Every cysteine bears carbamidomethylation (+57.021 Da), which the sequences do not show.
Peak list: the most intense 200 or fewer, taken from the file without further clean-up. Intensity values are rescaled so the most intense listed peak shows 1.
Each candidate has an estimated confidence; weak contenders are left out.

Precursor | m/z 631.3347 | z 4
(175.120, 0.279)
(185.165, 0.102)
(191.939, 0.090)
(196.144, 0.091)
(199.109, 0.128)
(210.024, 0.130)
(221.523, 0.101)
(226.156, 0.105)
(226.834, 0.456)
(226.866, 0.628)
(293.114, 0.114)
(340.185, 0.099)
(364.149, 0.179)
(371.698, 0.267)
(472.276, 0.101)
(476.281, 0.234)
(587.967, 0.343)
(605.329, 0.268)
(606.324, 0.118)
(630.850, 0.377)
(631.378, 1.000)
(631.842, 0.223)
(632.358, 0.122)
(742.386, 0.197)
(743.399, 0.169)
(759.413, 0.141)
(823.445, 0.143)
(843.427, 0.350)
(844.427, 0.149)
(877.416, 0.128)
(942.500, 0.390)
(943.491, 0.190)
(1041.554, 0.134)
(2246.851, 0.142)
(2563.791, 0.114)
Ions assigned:
- y1+, 175.120
- int YE, 293.114
- int YEA, 364.149
- y6++, 371.698
- y4+, 476.281
- y5+, 605.329
- y6+, 742.386
- y13++, 759.413
- y14++, 823.445
- y7+, 843.427
- y7+ M+1, 844.427
- b7+, 877.416
- y8+, 942.500
- y9+, 1041.554
Rank 1: KMM[+15.9949]EEIVKYEALVVTHESTIR
Match confidence: 0.45
Other possibilities: KM[+15.9949]MEEIVKYEALVVTHESTIR - 0.45
The doubt is over which residue is modified.
From protein: Fibrinogen gamma chain (FGG, F6W2Y1)
Residues: 114-134
Taxon: Equus caballus
Neutral mass: 2521.310 Da

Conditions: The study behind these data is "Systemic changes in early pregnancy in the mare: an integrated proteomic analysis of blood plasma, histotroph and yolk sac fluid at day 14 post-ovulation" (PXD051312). Sample species: Equus caballus. The sample: health: non-pregnant; time: day 14 post-ovulation. Proteins were digested with trypsin. Fragment ions were generated by HCD.